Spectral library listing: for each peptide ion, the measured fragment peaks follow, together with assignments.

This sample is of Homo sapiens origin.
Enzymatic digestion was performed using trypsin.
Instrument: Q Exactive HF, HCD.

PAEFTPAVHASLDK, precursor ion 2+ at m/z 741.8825
{120.08, 14} = F immonium
{124.13, 4}
{129.10, 21} = y1-H2O
{136.08, 5}
{141.10, 55} = a2
{147.11, 11} = y1
{169.10, 100} = b2
{171.15, 6}
{175.12, 5}
{183.95, 4}
{199.14, 5}
{201.09, 10} = int. AE
{209.10, 15} = int. HA
{226.12, 9}
{231.11, 6} = int. FT-H2O
{237.14, 4} = int. VH
{249.12, 9} = int. FT
{252.13, 4}
{262.14, 10} = y2
{270.15, 12} = a3
{277.12, 9} = int. EF
{296.14, 7} = int. HAS
{298.14, 77} = b3
{300.06, 5}
{308.17, 4} = int. AVH
{327.20, 5}
{336.17, 4}
{348.15, 6} = int. AEF
{360.16, 5}
{377.23, 6}
{399.19, 8}
{405.22, 9} = int. PAVH
{409.22, 5} = int. HASL
{417.21, 13} = a4
{431.19, 4}
{445.21, 14} = b4
{448.27, 6}
{462.25, 14} = y4
{469.26, 5} = y9²⁺
{476.26, 15} = int. PAVHA
{524.25, 12}
{528.25, 9} = b5-H2O
{533.29, 17} = y5
{546.26, 7} = b5
{563.29, 8} = int. PAVHAS
{577.31, 5}
{652.34, 8} = y6-H2O
{670.35, 28} = y6
{676.38, 10}
{718.37, 5}
{769.42, 10} = y7
{791.39, 9}
{840.46, 7} = y8
{919.50, 8} = y9-H2O
{937.51, 80} = y9
{1020.55, 5} = y10-H2O
{1038.55, 18} = y10
{1185.61, 13}
{1314.65, 6}
{1315.66, 6}
{1386.72, 6}
Probability correct: 99%

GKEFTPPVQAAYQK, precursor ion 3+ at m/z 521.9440
{120.08, 39} = F immonium
{129.10, 56} = y1-H2O
{130.09, 18} = y1-NH3
{136.08, 83} = Y immonium
{136.09, 15}
{147.11, 28} = y1
{169.13, 20}
{175.12, 15}
{181.10, 21}
{186.12, 20} = b2
{207.11, 15}
{225.08, 20}
{231.11, 13}
{257.16, 29} = y2-H2O
{258.15, 52} = y2-NH3
{271.14, 15} = int. QAA
{275.17, 33} = y2
{292.13, 38} = int. YQ
{294.18, 13} = int. PPV
{306.14, 19} = int. AAY
{307.67, 25}
{315.17, 16} = b3
{316.67, 27}
{321.67, 70} = b6-H2O²⁺
{325.19, 18} = int. PVQ
{330.67, 53} = b6²⁺
{345.68, 23}
{365.20, 15}
{370.19, 34} = b7-H2O²⁺
{379.20, 38} = b7²⁺
{416.20, 14}
{422.24, 19} = int. PPVQ
{438.23, 56} = y3
{501.28, 35} = y9²⁺
{509.27, 58} = y4
{545.27, 49} = b5-H2O
{563.28, 65} = b5
{564.29, 16}
{567.31, 12}
{580.31, 100} = y5
{642.32, 26} = b6-H2O
{660.34, 55} = b6
{690.35, 25}
{691.34, 91} = y6-NH3
{708.37, 67} = y6
{807.44, 21} = y7
{856.45, 24} = b8
{904.48, 43} = y8
{1198.75, 13}
Probability correct: 99%